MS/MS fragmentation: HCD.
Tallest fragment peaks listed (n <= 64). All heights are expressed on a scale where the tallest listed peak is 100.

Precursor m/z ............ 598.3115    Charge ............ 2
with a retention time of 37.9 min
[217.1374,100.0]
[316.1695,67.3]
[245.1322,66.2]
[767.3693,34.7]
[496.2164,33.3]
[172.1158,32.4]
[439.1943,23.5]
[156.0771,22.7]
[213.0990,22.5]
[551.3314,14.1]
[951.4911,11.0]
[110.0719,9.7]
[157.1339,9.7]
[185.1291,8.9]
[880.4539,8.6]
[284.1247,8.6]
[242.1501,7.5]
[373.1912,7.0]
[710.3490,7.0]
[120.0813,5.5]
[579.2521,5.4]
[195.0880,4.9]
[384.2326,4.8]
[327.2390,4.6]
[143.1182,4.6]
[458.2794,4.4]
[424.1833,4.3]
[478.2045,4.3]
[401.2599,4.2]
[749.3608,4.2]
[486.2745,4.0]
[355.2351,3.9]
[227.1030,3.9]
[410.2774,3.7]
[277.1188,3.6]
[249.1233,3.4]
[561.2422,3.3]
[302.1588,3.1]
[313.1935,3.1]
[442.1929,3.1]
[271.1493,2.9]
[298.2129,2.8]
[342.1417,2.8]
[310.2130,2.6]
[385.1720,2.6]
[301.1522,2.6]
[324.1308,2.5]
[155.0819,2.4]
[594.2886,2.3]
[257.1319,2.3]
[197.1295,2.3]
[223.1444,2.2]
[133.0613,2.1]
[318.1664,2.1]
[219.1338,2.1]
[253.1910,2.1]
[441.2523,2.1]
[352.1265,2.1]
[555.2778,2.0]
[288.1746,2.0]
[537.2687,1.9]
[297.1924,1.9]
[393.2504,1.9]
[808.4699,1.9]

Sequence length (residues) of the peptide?
Its length is 12 residues.

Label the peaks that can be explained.
mz,ion
110.0719,immonium H
155.0819,internal GP
156.0771,y1
157.1339,internal LA-28
185.1291,internal LA
195.0880,y2-18
213.0990,y2
217.1374,a2
227.1030,internal PE
242.1501,internal ALG
245.1322,b2
284.1247,internal GPE
288.1746,a3
298.2129,internal LAL
316.1695,b3
324.1308,y3-18
342.1417,y3
355.2351,internal LALG
385.1720,internal TGPE
439.1943,y4
458.2794,a5
478.2045,y5-18
486.2745,b5
496.2164,y5
579.2521,y6-18
710.3490,y7
749.3608,y8-18
767.3693,y8
880.4539,y9
951.4911,y10

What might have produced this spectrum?
MLALGITGPEGH
Posterior probability: 0.99

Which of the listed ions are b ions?
b2, b3 and b5.

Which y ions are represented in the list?
y1, y2, y3, y4, y5, y7, y8, y9 and y10.